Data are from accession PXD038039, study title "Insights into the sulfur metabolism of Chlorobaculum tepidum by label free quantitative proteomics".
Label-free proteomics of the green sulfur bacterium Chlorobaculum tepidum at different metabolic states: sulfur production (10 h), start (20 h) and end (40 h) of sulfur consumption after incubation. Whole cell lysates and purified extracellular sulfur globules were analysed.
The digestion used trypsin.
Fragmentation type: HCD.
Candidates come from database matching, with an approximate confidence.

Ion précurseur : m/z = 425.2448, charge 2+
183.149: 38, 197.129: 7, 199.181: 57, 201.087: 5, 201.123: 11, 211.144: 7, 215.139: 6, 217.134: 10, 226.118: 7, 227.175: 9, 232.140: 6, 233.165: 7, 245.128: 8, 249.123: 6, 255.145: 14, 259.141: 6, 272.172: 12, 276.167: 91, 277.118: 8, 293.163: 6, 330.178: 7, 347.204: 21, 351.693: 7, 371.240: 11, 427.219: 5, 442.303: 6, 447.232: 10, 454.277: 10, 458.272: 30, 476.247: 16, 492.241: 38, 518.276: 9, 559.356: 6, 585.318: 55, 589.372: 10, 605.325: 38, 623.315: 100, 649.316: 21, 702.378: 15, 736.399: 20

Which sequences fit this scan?
IIFETAR (fairly high)

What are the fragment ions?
{"a2": 199.181, "b2": 227.175, "y3-NH3": 330.178, "y3": 347.204, "y4": 476.247, "y5": 623.315, "y6": 736.399}

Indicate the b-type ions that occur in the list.
b2.

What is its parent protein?
Type III restriction enzyme, res subunit (CT1730, Q8KBQ4), residues 710 to 716.